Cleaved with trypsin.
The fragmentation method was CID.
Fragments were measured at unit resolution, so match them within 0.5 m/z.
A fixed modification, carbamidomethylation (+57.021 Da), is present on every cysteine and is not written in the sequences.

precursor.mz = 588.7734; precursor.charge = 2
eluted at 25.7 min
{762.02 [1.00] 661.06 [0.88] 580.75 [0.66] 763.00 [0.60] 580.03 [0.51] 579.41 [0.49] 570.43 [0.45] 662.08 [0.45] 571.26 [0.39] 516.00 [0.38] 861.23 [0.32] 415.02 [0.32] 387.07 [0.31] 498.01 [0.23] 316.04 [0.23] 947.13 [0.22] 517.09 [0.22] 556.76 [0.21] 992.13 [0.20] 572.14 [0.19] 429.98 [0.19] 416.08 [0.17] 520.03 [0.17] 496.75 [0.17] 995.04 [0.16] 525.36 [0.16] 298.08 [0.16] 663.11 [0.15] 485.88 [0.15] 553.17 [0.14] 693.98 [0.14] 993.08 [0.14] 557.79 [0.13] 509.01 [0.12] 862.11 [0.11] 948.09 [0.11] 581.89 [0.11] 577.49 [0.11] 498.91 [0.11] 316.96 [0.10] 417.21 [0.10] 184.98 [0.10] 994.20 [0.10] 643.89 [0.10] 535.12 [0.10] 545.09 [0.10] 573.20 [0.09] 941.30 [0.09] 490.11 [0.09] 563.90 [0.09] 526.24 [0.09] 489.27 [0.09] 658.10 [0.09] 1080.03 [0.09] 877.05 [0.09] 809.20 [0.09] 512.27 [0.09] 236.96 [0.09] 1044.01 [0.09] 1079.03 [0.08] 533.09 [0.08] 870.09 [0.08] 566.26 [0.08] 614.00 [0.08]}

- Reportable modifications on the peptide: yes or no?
  The answer is no.

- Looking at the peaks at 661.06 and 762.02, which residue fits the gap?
  With a residue mass of 101.05, threonine (T) matches the gap of 100.96.

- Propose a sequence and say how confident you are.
  PSMVTPGAECK (secure)

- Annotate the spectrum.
  m/z 762.02: y7
m/z 661.06: y6
m/z 763.00: y7 iso1
m/z 580.03: precursor-H2O 2+
m/z 662.08: y6 iso1
m/z 516.00: b5
m/z 861.23: y8
m/z 415.02: b4
m/z 498.01: b5-H2O
m/z 316.04: b3
m/z 992.13: y9
m/z 496.75: y9 2+
m/z 993.08: y9 iso1
m/z 862.11: y8 iso1
m/z 184.98: b2
m/z 563.90: y5
m/z 870.09: b9

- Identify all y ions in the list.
  y5, y6, y7, y8 and y9.

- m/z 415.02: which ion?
  Peak m/z 415.02 -> b4: the first 4 residues (PSMV), charge 1+.